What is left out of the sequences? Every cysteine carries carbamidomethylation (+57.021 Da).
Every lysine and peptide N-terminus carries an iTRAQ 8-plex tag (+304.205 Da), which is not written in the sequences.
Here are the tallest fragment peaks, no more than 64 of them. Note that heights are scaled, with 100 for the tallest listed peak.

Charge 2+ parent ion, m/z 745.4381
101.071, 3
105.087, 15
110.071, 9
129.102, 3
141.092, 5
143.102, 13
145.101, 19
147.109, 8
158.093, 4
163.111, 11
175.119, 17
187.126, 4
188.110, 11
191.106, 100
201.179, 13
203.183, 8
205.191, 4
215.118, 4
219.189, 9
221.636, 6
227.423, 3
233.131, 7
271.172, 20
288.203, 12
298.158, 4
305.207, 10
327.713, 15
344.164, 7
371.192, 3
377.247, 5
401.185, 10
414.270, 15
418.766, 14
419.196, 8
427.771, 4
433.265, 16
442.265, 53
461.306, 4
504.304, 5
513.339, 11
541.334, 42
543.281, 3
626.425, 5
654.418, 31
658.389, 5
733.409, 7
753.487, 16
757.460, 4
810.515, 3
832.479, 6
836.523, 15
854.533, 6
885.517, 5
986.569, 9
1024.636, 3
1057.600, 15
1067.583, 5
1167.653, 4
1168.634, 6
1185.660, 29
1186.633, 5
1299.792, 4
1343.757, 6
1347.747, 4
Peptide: QATQVLQEIR 0.99
Modifications: only the fixed ones
Molecular formula: C57[13C]7H112N19[15N]O20
Monoisotopic mass: 1488.8567 Da
Explained intensity: 29%
Backbone bonds with an ion: 7 of 9
Neutral mass: 1488.862 Da
Peak assignments: [(101.071, "imm Q"), (158.093, "y1-NH3"), (175.119, "y1"), (271.172, "y2-NH3"), (288.203, "y2"), (371.192, "int LQE"), (433.265, "b1"), (442.265, "int TQVL"), (504.304, "b2"), (658.389, "y5"), (733.409, "b4"), (757.460, "y6"), (832.479, "b5"), (885.517, "y7"), (986.569, "y8"), (1057.600, "y9"), (1185.660, "b8-NH3")]

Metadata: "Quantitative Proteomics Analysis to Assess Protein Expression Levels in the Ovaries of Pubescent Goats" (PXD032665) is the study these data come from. Material from Capra hircus was analysed. Recorded for this sample: strain: Anhui white goat; material: ovary; itraq mix: prepubertal and pubertal ovaries. enzyme=trypsin. Which instrument? Q Exactive HF.